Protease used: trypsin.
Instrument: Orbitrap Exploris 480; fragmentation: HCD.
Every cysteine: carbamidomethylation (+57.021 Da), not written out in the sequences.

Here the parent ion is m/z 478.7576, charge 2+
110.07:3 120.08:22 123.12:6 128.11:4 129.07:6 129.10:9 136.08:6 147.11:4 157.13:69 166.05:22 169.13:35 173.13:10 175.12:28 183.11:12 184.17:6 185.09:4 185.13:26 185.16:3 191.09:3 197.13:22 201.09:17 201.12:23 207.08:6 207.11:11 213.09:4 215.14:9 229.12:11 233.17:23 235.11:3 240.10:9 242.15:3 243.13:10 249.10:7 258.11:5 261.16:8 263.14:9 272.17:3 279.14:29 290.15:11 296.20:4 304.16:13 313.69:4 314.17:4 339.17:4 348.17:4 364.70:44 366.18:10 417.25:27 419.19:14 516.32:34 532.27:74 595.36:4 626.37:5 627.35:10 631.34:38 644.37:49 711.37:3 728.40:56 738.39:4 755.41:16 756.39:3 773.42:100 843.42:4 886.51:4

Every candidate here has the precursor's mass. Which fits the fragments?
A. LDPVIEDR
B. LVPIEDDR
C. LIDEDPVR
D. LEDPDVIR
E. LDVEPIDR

It is A, LDPVIEDR. The matched b and y ions number 9 for A, 3 for B, 2 for C, 3 for D and 6 for E.

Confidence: very high
Ion assignments: y1 at 175.12; a2 at 201.12; b2 at 229.12; y2 at 290.15; y6++ at 364.70; y3 at 419.19; y4 at 532.27; y5 at 631.34; y6-NH3 at 711.37; y6 at 728.40; y7 at 843.42